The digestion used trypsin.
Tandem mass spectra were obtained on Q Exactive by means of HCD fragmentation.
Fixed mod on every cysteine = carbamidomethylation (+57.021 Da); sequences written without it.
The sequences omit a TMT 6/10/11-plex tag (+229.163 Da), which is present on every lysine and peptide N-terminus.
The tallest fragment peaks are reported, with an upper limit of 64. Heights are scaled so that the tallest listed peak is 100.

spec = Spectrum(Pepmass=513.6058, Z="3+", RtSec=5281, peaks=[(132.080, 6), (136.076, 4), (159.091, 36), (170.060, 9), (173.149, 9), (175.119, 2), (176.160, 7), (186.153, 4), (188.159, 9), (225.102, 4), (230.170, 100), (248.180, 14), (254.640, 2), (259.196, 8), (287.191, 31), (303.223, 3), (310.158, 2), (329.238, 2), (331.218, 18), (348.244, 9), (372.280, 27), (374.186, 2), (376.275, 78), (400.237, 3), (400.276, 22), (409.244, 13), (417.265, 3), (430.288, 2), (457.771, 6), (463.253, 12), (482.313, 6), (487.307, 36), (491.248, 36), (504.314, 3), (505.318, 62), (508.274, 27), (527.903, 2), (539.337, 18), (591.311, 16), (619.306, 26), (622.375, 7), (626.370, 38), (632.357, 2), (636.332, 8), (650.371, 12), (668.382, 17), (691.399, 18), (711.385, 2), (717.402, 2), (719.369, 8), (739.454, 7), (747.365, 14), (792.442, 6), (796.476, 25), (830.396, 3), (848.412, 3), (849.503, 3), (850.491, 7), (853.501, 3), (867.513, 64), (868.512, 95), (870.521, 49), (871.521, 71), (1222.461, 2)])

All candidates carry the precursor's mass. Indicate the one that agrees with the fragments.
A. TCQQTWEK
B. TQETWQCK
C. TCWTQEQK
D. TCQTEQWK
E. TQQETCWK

The answer is TCQQTWEK, option A. The counts of b and y ions that match are 9 for A, 2 for B, 3 for C, 4 for D and 2 for E.

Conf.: almost certain, 99%
Annotation:
ion	m/z
W immonium	159.09
intact tag	230.17
a1	303.22
b1	331.22
y1	376.28
a2	463.25
y2-H2O	487.31
b2	491.25
y2	505.32
a3	591.31
b3	619.31
y3	691.40
a4	719.37
b4	747.37
y4	792.44
b5-H2O	830.40
b5	848.41